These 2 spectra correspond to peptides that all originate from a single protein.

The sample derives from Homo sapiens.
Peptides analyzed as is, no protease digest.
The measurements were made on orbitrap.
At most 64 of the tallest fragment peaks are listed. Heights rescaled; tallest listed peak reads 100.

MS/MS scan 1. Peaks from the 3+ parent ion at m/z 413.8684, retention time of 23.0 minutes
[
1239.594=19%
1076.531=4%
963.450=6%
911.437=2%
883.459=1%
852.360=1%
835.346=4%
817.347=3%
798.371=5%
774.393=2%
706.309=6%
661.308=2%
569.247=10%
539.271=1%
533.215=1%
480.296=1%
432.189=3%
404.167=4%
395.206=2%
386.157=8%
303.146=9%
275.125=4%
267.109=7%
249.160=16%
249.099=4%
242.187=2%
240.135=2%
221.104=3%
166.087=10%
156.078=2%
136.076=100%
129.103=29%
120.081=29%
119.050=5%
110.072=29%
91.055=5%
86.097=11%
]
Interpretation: YLKEHHEHF
Chance of being right: 99%
Close rivals: none found
Interpreted peaks:
mz,ion
166.087,y1 +F
303.146,y2 +H
432.189,y3 +E
569.247,y4 +H
706.309,y5 +H
835.346,y6 +E
963.450,y7 +K
1076.531,y8 +L
817.347,y6-18
249.160,a2
1239.594,prec
242.187,LK internal
249.099,EH-18 internal
267.109,EH internal
275.125,HH internal
386.157,EHH-18 internal
395.206,KEH internal
404.167,EHH internal
533.215,EHHE internal
86.097,L/I immonium
110.072,H immonium
120.081,F immonium
136.076,Y immonium

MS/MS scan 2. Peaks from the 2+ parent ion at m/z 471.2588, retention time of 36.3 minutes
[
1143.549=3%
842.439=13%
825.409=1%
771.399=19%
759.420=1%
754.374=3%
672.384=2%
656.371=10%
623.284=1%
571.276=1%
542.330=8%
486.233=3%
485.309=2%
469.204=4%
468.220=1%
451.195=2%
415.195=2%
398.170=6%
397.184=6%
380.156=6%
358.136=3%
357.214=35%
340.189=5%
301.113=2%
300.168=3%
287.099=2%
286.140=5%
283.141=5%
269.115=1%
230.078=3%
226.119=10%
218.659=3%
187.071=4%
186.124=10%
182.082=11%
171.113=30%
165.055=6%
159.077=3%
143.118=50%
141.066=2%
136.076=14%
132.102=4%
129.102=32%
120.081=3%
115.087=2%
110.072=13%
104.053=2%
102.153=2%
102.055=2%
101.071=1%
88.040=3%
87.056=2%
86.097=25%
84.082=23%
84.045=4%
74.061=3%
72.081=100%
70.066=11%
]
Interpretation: VADNGKPQL
Chance of being right: 99%
Close rivals: none found
Interpreted peaks:
mz,ion
132.102,y1 +L
357.214,y3 +PQ
485.309,y4 +K
542.330,y5 +G
656.371,y6 +N
771.399,y7 +D
842.439,y8 +A
171.113,b2 +VA
286.140,b3 +D
340.189,y3-17
754.374,y7-17
825.409,y8-17
143.118,a2
159.077,AD-28 internal
186.124,GK internal
187.071,AD internal
226.119,PQ internal
230.078,DN internal
287.099,DNG internal
300.168,NGK internal
301.113,ADN internal
358.136,ADNG internal
415.195,DNGK internal
70.066,P immonium
72.081,V immonium
84.045,Q-17 immonium
84.082,K-17 immonium
86.097,L/I immonium
87.056,N immonium
88.040,D immonium
101.071,Q immonium

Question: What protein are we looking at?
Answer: Protocadherin Fat 1 (FAT1, Q14517).